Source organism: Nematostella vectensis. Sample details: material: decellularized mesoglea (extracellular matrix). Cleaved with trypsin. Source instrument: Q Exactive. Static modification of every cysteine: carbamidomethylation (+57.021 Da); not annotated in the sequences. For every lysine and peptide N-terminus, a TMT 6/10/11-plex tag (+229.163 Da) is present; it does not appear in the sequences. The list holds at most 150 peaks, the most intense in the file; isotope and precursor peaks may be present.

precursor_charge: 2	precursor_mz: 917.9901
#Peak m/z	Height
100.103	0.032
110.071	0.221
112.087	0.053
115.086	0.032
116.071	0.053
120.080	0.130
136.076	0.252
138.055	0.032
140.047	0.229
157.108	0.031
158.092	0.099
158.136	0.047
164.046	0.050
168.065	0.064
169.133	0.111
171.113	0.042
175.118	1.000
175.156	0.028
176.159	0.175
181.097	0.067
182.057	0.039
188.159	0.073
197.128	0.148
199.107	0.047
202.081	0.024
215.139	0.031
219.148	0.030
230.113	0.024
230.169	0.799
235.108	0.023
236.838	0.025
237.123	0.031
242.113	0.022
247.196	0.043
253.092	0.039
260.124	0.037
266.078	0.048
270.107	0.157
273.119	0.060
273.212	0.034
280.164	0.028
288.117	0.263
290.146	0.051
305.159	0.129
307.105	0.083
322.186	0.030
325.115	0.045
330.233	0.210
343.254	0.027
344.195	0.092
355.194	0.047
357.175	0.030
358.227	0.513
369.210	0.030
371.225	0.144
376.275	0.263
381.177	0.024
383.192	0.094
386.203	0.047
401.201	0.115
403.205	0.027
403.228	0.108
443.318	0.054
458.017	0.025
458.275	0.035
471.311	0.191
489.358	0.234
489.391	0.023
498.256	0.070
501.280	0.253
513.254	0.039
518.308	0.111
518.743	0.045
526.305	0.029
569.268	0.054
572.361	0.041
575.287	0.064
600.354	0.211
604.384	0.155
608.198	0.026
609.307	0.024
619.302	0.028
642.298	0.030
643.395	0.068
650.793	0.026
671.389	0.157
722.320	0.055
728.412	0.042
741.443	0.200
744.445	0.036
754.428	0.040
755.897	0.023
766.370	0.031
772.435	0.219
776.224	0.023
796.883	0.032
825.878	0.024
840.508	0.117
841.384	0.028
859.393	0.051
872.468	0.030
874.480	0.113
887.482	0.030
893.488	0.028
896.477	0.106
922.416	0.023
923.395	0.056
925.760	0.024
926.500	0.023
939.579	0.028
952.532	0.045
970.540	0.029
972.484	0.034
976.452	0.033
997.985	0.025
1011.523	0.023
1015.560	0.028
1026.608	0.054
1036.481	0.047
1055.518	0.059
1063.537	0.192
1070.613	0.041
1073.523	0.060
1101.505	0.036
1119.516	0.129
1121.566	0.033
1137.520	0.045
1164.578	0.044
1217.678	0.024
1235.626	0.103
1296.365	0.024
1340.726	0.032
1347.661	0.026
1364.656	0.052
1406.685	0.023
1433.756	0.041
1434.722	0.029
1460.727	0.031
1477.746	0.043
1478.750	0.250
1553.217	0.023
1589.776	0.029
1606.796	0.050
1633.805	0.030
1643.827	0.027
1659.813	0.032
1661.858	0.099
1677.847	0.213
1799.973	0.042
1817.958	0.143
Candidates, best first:
  QLEATPTVFSELDR: 0.99
Calculated mass: 1833.9675 Da
Precursor mass error: -1.0 ppm
Protein match: glutamyl aminopeptidase (NEMVEDRAFT_v1g207110, A7S5H5)
Position in protein: 391-404
Order taken from the database: P6-T7, S10-E11
Annotated peaks: y1 (175.118), tag ion (230.169), b1 (358.227), b5 (772.435), b3 (600.354), a1 (330.233), y9 (1063.537), b2 (471.311), b4 (671.389), F immonium (120.080), y3 (403.228), y11 (1235.626), y1-NH3 (158.092), a4 (643.395), y2-NH3 (273.119), a2 (443.318), R-NH3 immonium (112.087), y12 (1364.656), y2 (290.146), y3-NH3 (386.203), b7-H2O (952.532), y10 (1164.578), y13 (1477.746), a3 (572.361), b5-H2O (754.428), a5 (744.445), y1-H2O (157.108), y6 (766.370), y13-NH3 (1460.727), b7 (970.540), y5 (619.302), b13-NH3 (1643.827), y11-H2O++ (609.307)